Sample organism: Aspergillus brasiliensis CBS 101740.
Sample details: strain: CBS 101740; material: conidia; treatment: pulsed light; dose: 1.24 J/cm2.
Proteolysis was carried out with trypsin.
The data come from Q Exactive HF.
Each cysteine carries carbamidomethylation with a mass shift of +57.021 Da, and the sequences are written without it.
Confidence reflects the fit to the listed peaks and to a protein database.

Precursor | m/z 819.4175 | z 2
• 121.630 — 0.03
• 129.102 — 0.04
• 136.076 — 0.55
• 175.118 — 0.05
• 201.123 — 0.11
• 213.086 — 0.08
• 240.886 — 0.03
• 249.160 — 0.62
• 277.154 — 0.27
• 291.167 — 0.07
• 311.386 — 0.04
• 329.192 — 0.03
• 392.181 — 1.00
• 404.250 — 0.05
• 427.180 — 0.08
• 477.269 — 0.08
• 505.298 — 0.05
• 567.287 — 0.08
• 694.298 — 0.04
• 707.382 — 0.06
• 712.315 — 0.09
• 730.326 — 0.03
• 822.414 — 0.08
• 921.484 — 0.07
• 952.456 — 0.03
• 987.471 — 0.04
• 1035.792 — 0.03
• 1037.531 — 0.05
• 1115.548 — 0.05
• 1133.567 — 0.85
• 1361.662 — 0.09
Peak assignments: 129.102 (y1-H2O+) | 136.076 (immonium Y) | 213.086 (int PD) | 249.160 (a2+) | 277.154 (b2+) | 291.167 (y3+) | 392.181 (b3+) | 404.250 (y4+) | 427.180 (int PDVD) | 505.298 (y5+) | 567.287 (y11++) | 707.382 (y7+) | 822.414 (y8+) | 921.484 (y9+) | 1133.567 (y11+) | 1361.662 (y13+)
Possible identities:
* YIDIPDVDTTTIGSK (prob. 99%)
Modifications: none | Molecular formula: C72H116N16O27 | Monoisotopic mass: 1636.8196 Da | Error: +0.5 ppm | Intensity explained: 84% | From protein: Phosphoglucomutase (ASPBRDRAFT_26569, A0A1L9UWS2) | Location: 156-170 | Organism: Aspergillus brasiliensis | Neutral mass: 1636.820 Da